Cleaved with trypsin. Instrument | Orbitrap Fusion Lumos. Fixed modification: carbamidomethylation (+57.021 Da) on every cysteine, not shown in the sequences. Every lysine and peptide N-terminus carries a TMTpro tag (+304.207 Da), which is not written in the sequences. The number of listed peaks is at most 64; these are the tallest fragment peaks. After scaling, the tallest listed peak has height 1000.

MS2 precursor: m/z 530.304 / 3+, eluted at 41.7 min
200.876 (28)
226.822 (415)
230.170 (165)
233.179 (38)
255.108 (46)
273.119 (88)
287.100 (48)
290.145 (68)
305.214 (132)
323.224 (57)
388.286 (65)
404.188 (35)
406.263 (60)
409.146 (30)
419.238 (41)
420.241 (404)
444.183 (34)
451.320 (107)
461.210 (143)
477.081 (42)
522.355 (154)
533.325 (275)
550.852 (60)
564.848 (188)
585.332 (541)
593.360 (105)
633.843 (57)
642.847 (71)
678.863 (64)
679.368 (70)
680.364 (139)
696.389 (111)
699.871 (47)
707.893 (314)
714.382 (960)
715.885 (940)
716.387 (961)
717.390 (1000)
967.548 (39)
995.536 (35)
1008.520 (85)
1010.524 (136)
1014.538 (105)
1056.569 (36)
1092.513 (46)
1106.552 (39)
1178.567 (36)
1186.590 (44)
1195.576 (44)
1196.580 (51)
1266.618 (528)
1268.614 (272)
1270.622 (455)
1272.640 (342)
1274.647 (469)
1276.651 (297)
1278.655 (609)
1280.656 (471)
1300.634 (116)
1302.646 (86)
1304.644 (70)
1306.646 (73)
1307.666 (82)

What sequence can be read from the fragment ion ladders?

With m/z 530.304 and charge 3+, the precursor has a neutral mass of 1587.890 Da.

y-ion series, C-terminus onward, starting at 19.018 (water plus a proton):
y2 290.145: +271.127 = tentatively D + R, order unknown
y3 404.188: +114.043 = N
y4 461.210: +57.022 = G
y6 1056.569: +595.359 = tentatively K(+304.21) + Y, order unknown
Delta (MH+ - last y): 532.33 = tentatively D + L/I, or E + V, after taking off the terminal +304.21, order unknown

Reading the b ions from the N-terminus, with a proton (1.007) as the start:
b1 420.241: +419.234 = D with the terminal +304.21
b2 533.325: +113.084 = L/I
b3 696.389: +163.064 = Y

Given the precursor mass, the b ion at 696.389 and the y ion at 461.210 break bonds that are 432.31 apart: K(+304.21)

What the steps support is DLYKGN{271.127}; they leave the rest open. L stands for leucine or isoleucine, which have the same mass.

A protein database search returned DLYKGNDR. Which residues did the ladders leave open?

The gap of 271.127 is DR, calculated 271.128.
Peptide mass: 1587.887 Da (calculated).

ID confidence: confident, 99%
Marked peaks: 273.12: y2-NH3, 290.15: y2, 305.21: whole tag, 404.19: y3, 420.24: b1, 444.18: y4-NH3, 461.21: y4, 533.33: b2, 564.85: b4²⁺, 585.33: y7²⁺, 593.36: b5²⁺, 696.39: b3, 707.89: b7²⁺, 1056.57: y6